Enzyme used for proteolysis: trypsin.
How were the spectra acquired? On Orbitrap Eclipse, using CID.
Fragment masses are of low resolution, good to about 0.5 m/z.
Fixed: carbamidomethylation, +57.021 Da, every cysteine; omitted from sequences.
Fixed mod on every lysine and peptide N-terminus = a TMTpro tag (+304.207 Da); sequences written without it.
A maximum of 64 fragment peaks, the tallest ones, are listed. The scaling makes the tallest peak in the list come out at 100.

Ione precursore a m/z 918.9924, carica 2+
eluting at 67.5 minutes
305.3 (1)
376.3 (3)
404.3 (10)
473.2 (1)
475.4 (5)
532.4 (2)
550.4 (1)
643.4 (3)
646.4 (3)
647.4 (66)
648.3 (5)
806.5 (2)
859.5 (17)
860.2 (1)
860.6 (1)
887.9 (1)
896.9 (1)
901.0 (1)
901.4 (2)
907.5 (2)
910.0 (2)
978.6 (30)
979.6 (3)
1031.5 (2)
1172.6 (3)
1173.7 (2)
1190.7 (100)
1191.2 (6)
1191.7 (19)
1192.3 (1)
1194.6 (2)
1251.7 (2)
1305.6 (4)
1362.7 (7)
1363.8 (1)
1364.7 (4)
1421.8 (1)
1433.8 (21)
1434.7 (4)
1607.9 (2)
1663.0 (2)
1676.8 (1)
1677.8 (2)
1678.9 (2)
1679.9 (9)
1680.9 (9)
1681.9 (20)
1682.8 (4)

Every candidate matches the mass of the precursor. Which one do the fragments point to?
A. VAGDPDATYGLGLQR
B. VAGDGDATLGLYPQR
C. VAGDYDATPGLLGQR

Choice A, VAGDPDATYGLGLQR.

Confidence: very high, 99%
Annotation:
- y11, 1190.7
- b4, 647.4
- y9, 978.6
- y14, 1433.8
- b6, 859.5
- b1, 404.3
- y13, 1362.7
- b2, 475.4
- b4 isotope, 648.3
- b11, 1364.7
- y14 isotope, 1434.7
- y12, 1305.6
- y9 isotope, 979.6
- a1, 376.3
- y6, 643.4
- y11-H2O, 1172.6
- b14, 1663.0
- y8, 907.5
- parent-H2O++, 910.0
- b9, 1194.6
- b3, 532.4
- b8, 1031.5
- b10, 1251.7
- y13 isotope, 1363.8
- b12, 1421.8